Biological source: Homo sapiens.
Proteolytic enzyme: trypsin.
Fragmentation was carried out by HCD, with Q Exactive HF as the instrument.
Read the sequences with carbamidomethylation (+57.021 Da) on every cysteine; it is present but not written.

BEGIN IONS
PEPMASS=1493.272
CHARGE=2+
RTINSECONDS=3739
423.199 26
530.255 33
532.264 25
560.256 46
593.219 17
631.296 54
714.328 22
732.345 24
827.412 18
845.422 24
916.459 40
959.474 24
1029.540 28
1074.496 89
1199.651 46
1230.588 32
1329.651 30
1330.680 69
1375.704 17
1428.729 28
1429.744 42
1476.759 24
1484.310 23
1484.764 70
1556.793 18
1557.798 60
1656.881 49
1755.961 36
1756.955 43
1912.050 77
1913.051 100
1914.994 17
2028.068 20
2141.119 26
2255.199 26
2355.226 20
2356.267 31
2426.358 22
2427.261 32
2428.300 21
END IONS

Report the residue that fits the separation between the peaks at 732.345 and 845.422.
Subtraction gives 113.077, which matches the residue mass of leucine or isoleucine (L/I) (113.084).

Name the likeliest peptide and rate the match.
HVDAHATLNDGVVVQVMGLLSNNNQALR
Reliability: very high, 99%
Other contenders: none

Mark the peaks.
423.199 = b4, 532.264 = a5, 560.256 = b5, 631.296 = b6, 714.328 = b7-H2O, 732.345 = b7, 827.412 = b8-H2O, 845.422 = b8, 916.459 = y8, 959.474 = b9, 1029.540 = y9, 1074.496 = b10, 1199.651 = y11, 1230.588 = b12, 1329.651 = b13, 1330.680 = y12, 1428.729 = b14, 1429.744 = y13, 1484.764 = p-NH3²⁺, 1556.793 = b15, 1557.798 = y14, 1656.881 = y15, 1755.961 = y16, 1756.955 = y16 iso1, 1912.050 = y18, 1913.051 = y18 iso1, 2141.119 = y20, 2355.226 = y22